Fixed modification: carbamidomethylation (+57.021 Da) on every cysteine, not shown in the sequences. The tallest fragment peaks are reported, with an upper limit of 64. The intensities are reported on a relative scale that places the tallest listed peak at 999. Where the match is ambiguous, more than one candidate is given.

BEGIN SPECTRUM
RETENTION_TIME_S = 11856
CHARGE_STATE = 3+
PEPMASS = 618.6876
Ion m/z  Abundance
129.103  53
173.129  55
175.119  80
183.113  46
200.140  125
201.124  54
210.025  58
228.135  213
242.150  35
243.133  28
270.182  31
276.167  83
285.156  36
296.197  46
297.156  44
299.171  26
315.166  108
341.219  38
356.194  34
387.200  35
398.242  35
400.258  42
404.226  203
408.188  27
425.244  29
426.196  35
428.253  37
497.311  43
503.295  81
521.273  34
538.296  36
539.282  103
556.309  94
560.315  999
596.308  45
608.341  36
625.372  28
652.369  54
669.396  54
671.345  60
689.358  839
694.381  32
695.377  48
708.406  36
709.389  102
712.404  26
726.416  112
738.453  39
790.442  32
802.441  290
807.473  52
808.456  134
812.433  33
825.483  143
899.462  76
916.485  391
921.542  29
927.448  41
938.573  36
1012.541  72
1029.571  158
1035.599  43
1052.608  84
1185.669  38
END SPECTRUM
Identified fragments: 175.119 [y1 +R], 276.167 [y2 +T], 404.226 [y3 +Q], 503.295 [y4 +V], 560.315 [y5 +G], 689.358 [y6 +E], 802.441 [y7 +L], 916.485 [y8 +N], 1029.571 [y9 +L], 1185.669 [y11 +GV], 201.124 [b2 +LS], 315.166 [b3 +N], 428.253 [b4 +L], 556.309 [b6 +GA], 669.396 [b7 +L], 726.416 [b8 +G], 825.483 [b9 +V], 938.573 [b10 +L], 1052.608 [b11 +N], 387.200 [y3-NH3], 671.345 [y6-H2O], 899.462 [y8-NH3], 1012.541 [y9-NH3], 183.113 [b2-H2O], 297.156 [b3-H2O], 538.296 [b6-H2O], 539.282 [b6-NH3], 652.369 [b7-NH3], 708.406 [b8-H2O], 709.389 [b8-NH3], 807.473 [b9-H2O], 808.456 [b9-NH3], 921.542 [b10-NH3], 173.129 [a2], 400.258 [a4], 200.140 [NL-CO internal], 228.135 [NL internal], 242.150 [LGA internal], 243.133 [LE internal], 270.182 [LGV internal], 285.156 [NLG internal], 299.171 [GALG internal], 341.219 [LNL internal], 356.194 [NLGA internal]
Proposed peptide: LSNLGALGVLNLEGVQTR (99%)
PTMs: none
Theoretical neutral mass: 1853.0371 Da
Explained intensity: 88%
Bond coverage: 15 of 17
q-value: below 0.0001
Residues the ladder does not order: L1-S2, G5-A6

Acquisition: Digestion protease: trypsin. Acquired on Q Exactive with HCD.